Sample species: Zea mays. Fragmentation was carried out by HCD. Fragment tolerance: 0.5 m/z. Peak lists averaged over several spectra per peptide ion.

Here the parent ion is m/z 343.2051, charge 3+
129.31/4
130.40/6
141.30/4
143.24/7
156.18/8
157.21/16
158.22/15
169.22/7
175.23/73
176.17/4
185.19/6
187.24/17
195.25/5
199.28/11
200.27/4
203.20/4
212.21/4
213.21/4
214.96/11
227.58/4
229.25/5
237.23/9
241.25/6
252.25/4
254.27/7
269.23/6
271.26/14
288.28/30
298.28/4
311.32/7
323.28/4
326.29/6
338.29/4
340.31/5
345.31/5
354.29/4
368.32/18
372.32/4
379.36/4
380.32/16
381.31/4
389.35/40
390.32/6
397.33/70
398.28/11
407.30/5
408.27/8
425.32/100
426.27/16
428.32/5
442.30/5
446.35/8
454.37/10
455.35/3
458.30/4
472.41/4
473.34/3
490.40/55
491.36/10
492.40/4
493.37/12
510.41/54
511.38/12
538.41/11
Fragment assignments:
- y1, 175.23
- y2, 288.28
- y3, 389.35
- y4, 490.40
- b2, 254.27
- b3, 311.32
- b3²⁺, 156.18
- b4, 368.32
- b5, 425.32
- b6, 538.41
- y1-H2O, 157.21
- y2-NH3, 271.26
- y4-H2O, 472.41
- b2-NH3, 237.23
- y3 M+1, 390.32
- b5 M+1, 426.27
- y4 M+1, 491.36
Candidates, best first:
  RPGGGITTLR	almost certain
PTMs: none; Calculated monoisotopic mass: 1026.5934 Da; Share of listed intensity explained: 51%; Cleavages seen: 8 of 9; Order not fixed by the main ion series: R1-P2